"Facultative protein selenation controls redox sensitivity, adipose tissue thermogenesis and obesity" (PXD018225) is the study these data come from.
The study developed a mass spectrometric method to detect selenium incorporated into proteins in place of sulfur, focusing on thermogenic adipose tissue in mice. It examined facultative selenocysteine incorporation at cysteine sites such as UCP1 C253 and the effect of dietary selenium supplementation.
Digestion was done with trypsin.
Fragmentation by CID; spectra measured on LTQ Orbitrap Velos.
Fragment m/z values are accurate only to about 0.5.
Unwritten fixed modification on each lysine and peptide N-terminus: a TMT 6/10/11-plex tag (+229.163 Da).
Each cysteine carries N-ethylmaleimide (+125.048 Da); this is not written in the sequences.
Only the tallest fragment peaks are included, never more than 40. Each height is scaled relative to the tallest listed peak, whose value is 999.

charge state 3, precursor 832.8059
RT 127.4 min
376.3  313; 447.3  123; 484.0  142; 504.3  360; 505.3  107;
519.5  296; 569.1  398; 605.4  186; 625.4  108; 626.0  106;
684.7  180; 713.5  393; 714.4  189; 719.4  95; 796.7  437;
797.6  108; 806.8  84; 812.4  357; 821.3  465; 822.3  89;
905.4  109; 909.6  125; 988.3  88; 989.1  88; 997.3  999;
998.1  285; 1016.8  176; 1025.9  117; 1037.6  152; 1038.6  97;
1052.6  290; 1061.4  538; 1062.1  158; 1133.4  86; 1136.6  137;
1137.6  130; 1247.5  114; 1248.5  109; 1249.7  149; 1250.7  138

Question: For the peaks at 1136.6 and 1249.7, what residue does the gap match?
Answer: The gap comes to 113.1. The residue that fits is leucine or isoleucine (L/I), residue mass 113.1.

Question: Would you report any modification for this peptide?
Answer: The answer is no.

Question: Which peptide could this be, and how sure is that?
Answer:
#1 ISLGLPVGAVINCADNTGAK (confident)

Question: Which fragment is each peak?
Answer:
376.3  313 [y1]; 447.3  123 [y2]; 484.0  142 [b8^2]; 504.3  360 [y3]; 505.3  107 [y3+i];
519.5  296 [unknown]; 569.1  398 [b10^2]; 605.4  186 [y4]; 625.4  108 [b11^2]; 626.0  106 [unknown];
684.7  180 [unknown]; 713.5  393 [b5]; 714.4  189 [b5+i]; 719.4  95 [y5]; 796.7  437 [b13^2];
797.6  108 [unknown]; 806.8  84 [unknown]; 812.4  357 [unknown]; 821.3  465 [unknown]; 822.3  89 [unknown];
905.4  109 [y7]; 909.6  125 [b7]; 988.3  88 [unknown]; 989.1  88 [unknown]; 997.3  999 [b17^2];
998.1  285 [unknown]; 1016.8  176 [unknown]; 1025.9  117 [unknown]; 1037.6  152 [b9]; 1038.6  97 [b9+i];
1052.6  290 [unknown]; 1061.4  538 [b19^2]; 1062.1  158 [unknown]; 1133.4  86 [y8]; 1136.6  137 [b10];
1137.6  130 [unknown]; 1247.5  114 [y9]; 1248.5  109 [y9+i]; 1249.7  149 [b11]; 1250.7  138 [b11+i]